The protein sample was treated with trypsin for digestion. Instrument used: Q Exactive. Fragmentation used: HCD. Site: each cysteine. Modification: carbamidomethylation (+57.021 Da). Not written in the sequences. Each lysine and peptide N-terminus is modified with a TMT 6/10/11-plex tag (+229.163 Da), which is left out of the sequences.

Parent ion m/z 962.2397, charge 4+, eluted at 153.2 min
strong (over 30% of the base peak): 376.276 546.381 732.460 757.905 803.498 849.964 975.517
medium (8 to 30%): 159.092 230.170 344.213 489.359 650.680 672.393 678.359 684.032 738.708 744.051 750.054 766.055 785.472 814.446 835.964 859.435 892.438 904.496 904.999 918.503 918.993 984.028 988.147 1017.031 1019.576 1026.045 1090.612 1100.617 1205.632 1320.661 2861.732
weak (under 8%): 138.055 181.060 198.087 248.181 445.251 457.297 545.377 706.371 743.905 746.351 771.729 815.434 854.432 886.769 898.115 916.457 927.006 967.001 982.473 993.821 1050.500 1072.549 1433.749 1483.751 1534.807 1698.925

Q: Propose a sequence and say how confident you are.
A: NLSQILSDREEIAHNM(ox)QSTLDDATDAWGIK
Reliability: near certain
Alternative assignments: none in contention

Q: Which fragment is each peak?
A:
159.092  immonium W
230.170  whole tag
344.213  b1+
376.276  y1+
457.297  b2+
489.359  y2+
546.381  y3+
650.680  b15+++
672.393  b4+
732.460  y4+
757.905  b11++
785.472  b5+
803.498  y5+
814.446  b12++
849.964  b13++
918.503  b14++
967.001  b15-NH3++
975.517  b15++
1019.576  y7+
1090.612  y8+
1100.617  b8+
1205.632  y9+
1320.661  y10+
1433.749  y11+
1534.807  y12+
1698.925  b13+

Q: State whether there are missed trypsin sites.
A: 1 in total, after R9.

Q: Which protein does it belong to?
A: Stomatin (STOM, P27105), residues 159 to 188.